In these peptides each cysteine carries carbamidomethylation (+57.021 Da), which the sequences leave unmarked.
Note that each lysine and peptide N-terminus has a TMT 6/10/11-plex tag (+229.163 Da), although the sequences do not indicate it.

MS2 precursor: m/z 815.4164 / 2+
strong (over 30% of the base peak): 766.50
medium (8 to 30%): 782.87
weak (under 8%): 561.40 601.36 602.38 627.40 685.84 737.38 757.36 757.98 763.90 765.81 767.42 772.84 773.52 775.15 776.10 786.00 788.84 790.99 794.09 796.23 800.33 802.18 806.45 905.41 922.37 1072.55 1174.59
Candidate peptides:
1. QSLS(+79.97)QSEGAGK | possible, 45%
2. QSLSQS(+79.97)EGAGK | unlikely, 30%
3. QS(+79.97)LSQSEGAGK | unlikely, 10%
Assigned peaks under the best match: 766.50 precursor-H3PO4 2+, 806.45 precursor-H2O 2+, 922.37 b6-H2O, 1174.59 y10-H3PO4, 627.40 b4-H3PO4

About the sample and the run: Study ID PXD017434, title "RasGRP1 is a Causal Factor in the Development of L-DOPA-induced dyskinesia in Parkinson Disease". Sample from Mus musculus. Digestion protease: trypsin. The spectra come from Orbitrap Fusion, and fragmentation was by CID. Fragment m/z values are accurate only to about 0.5.